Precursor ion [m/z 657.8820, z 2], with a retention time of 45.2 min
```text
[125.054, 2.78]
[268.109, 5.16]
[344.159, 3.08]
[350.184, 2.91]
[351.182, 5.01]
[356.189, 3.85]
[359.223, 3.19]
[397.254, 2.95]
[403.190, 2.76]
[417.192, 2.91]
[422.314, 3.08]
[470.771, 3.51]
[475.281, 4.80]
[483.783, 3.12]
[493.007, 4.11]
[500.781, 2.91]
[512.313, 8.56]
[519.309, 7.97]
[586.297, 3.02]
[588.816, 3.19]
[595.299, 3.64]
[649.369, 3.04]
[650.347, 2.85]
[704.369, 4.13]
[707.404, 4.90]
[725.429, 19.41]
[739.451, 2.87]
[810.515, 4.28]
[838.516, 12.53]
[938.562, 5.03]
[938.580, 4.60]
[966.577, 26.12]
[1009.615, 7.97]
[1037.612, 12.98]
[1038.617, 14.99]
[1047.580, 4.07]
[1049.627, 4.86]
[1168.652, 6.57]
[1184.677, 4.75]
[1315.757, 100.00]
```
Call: LRLEVNLQAMK
Confidence: confident
Modifications: none
Calculated monoisotopic mass: 1313.7489 Da
Mass error: +0.4 ppm
Intensity explained: 43%
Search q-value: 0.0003
From protein: Myosin-9 (MYH9, P35579)
Residues: 1556-1566
Species: Homo sapiens
Neutral mass: 1313.749 Da
Stretches of unproven order: L1-E4
Fragment assignments: b8 = 966.58, b6 = 725.43, b9 iso1 = 1038.62, b9 = 1037.61, b7 = 838.52, b4 = 512.31, b9^2 = 519.31, a9 = 1009.62, b10 = 1168.65, b8-NH3^2 = 475.28, a8 = 938.58, a7 = 810.52, y6 = 704.37, b8^2 = 483.78, p-NH3^2 = 649.37

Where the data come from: The biological material was derived from Homo sapiens. Sample conditions: strain: FreeStyle 293-F; material: cells; treatment: vehicle (DMSO); time: 10 min. For digestion, trypsin was used.